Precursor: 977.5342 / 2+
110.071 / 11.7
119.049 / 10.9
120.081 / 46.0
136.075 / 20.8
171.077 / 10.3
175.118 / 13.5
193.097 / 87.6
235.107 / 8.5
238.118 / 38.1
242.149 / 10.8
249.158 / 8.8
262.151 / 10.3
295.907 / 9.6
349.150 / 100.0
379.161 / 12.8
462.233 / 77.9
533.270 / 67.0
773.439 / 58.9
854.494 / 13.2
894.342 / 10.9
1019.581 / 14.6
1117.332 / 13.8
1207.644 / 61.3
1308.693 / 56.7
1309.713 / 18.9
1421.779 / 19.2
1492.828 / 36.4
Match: (+57.02)-YQLALTSTFVPTTLVSR
ID confidence: 75%
Assignments: b2 = 349.150, a1 = 193.097, b3 = 462.233, b4 = 533.270, y11 = 1207.644, y7 = 773.439, y12 = 1308.693, imm(F) = 120.081, y14 = 1492.828, imm(Y) = 136.075, y13 = 1421.779, y9 = 1019.581, y1 = 175.118, y8-H2O = 854.494, int(QL) = 242.149, y2 = 262.151

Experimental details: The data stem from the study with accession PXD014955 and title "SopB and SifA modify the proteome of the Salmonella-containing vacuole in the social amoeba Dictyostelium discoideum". The study's record names Dictyostelium discoideum and Salmonella enterica subsp. enterica serovar Typhimurium str. 14028S. Vacuole-enriched fractions run on NuPAGE 4-12% gel, each lane cut into 10 slices, reduced, alkylated, in-gel trypsin digestion, C18 desalting; nano-LC (EASY-nLC 1000, 15 cm C18, 30 min gradient) on Q Exactive Plus, DDA top-10 HCD. Recorded for this sample: fraction: gel slice 3. Peptides were generated by digestion with trypsin. MS2 fragmentation method: HCD.